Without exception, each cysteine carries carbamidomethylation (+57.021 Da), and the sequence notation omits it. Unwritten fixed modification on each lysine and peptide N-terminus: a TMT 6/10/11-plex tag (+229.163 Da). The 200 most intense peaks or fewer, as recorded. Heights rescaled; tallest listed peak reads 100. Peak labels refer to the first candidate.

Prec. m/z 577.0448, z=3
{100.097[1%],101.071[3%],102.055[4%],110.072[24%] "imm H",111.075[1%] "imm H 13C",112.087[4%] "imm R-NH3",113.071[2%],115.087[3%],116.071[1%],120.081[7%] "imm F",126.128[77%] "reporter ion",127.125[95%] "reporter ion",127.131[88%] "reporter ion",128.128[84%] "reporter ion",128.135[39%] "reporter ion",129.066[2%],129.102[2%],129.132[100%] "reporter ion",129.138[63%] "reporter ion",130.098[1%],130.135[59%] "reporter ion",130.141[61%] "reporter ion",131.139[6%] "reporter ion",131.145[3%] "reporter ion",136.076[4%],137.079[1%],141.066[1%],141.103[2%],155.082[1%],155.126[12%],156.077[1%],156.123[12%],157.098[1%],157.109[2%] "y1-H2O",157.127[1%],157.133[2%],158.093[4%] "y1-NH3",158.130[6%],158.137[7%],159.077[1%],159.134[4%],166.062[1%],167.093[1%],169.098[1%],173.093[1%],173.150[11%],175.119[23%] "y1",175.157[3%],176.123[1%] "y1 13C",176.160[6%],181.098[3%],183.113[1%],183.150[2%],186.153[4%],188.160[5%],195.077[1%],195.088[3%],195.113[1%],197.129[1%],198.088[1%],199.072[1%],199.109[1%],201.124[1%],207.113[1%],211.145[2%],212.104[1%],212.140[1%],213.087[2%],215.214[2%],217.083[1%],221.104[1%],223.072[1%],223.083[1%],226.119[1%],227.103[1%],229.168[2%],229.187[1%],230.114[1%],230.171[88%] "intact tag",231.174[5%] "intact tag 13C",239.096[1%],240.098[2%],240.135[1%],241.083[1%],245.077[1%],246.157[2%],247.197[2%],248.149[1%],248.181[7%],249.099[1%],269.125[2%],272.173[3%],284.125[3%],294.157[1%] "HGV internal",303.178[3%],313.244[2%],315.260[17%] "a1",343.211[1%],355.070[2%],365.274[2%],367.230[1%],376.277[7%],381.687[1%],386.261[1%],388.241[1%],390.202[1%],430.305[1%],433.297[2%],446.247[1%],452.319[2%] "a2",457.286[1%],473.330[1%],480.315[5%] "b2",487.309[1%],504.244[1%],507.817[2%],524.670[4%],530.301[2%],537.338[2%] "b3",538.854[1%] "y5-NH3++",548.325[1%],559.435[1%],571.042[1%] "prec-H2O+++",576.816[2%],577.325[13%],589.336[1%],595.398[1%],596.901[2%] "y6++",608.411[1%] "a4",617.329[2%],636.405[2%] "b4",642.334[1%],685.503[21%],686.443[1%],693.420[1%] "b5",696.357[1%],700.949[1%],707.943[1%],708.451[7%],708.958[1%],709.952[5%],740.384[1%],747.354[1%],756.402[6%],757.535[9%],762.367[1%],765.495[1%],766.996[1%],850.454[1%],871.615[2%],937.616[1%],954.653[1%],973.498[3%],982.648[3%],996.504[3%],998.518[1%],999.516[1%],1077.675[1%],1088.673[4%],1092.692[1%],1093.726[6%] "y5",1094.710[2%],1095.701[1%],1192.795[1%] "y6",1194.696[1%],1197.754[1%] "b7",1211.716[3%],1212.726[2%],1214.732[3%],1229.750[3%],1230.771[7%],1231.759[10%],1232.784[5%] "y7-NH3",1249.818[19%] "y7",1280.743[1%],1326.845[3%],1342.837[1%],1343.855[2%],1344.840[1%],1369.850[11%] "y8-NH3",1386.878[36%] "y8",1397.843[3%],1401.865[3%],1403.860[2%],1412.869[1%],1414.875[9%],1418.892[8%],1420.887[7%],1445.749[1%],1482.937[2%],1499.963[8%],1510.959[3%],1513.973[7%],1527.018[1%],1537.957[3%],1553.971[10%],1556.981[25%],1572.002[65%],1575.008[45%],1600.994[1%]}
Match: IHGVGFKKR
Reliability: near certain
Error: -0.3 ppm; Share of listed intensity explained: 63%; Cleavages seen: 7 of 8; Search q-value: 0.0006; Organism: Homo sapiens

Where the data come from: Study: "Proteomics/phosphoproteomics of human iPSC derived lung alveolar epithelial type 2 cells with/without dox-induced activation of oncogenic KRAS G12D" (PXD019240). The sample comes from Homo sapiens. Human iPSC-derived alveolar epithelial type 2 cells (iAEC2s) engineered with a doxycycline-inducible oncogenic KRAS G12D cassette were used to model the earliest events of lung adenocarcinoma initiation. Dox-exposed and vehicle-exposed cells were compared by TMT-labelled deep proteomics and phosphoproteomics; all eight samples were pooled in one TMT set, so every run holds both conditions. Conditions of this sample: strain: iPSC line with NKX2-1 GFP and SFTPC tdTomato reporters; material: iPSC-derived alveolar epithelial type 2 cells; genotype: doxycycline-inducible KRAS G12D in AAVS1; extract: whole proteome; tmt mix: doxycycline vs vehicle. Proteolysis: trypsin. These spectra were measured on Q Exactive HF-X. Charge deconvolution was applied to those fragments whose charge was readable.